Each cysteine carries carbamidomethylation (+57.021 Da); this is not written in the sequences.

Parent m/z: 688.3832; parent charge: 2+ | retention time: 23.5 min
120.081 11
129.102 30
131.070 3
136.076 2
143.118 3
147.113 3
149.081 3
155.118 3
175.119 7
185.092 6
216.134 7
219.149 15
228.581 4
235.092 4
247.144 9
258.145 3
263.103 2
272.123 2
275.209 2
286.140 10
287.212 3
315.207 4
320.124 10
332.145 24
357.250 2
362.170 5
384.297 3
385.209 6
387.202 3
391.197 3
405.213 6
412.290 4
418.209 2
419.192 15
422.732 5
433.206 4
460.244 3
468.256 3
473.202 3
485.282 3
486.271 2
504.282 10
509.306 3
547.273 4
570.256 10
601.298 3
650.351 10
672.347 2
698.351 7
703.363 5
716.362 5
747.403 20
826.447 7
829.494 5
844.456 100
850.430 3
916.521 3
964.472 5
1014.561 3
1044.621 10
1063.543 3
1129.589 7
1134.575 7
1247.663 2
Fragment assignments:
235.092	y2
332.145	y3
460.244	y4
547.273	y5
703.363	y7
850.430	y8
964.472	y9
1063.543	y10
1134.575	y11
1247.663	y12
412.290	b4
829.494	b8
916.521	b9
1044.621	b10
509.306	b5-NH3
384.297	a4
391.197	int FGVS
418.209	int VNFG
120.081	Imm-F
Best hit: KLAVNFGVSKPSE, probability 0.99
PTMs: none
Intensity explained: 22%
From protein: 5'-3' exoribonuclease 1 (XRN1, Q8IZH2)
Position in protein: 1694-1706
Observed mass: 1374.752 Da
Stretches of unproven order: G7-V8, S12-E13

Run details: The biological material was derived from Homo sapiens. For digestion, trypsin was used. Acquisition details: instrument Orbitrap Exploris 480, fragmentation HCD.